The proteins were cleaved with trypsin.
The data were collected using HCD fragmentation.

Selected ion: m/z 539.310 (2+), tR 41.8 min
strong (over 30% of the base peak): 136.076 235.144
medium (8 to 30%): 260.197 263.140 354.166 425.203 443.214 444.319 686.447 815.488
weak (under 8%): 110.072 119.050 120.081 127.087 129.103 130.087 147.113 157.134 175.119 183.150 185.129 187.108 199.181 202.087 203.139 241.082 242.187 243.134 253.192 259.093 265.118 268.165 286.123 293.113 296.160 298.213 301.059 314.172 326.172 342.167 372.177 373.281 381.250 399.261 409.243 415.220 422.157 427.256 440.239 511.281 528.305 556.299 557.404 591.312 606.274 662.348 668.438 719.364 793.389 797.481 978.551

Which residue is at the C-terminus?
K, lysine.

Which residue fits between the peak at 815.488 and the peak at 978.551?
It works out to 163.063, which fits tyrosine (Y) (residue mass 163.063).

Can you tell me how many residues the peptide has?
9 amino acid residues.

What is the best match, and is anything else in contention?
  VYQ(+0.98)EIAILK	probable

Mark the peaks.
[(147.11, "y1"), (260.20, "y2"), (373.28, "y3"), (444.32, "y4"), (557.40, "y5"), (686.45, "y6"), (815.49, "y7"), (978.55, "y8"), (263.14, "b2"), (129.10, "y1-18"), (130.09, "y1-17"), (242.19, "y2-18"), (668.44, "y6-18"), (797.48, "y7-18"), (235.14, "a2"), (157.13, "internal IA-28"), (185.13, "internal IA"), (241.08, "internal Q(+0.98)E-18"), (243.13, "internal EI"), (259.09, "internal Q(+0.98)E"), (265.12, "internal YQ(+0.98)-28"), (293.11, "internal YQ(+0.98)"), (296.16, "internal EIA-18"), (298.21, "internal IAI"), (314.17, "internal EIA"), (354.17, "internal Q(+0.98)EI-18"), (372.18, "internal Q(+0.98)EI"), (422.16, "internal YQ(+0.98)E"), (427.26, "internal EIAI"), (443.21, "internal Q(+0.98)EIA"), (136.08, "imm Y")]

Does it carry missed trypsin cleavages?
The peptide contains none.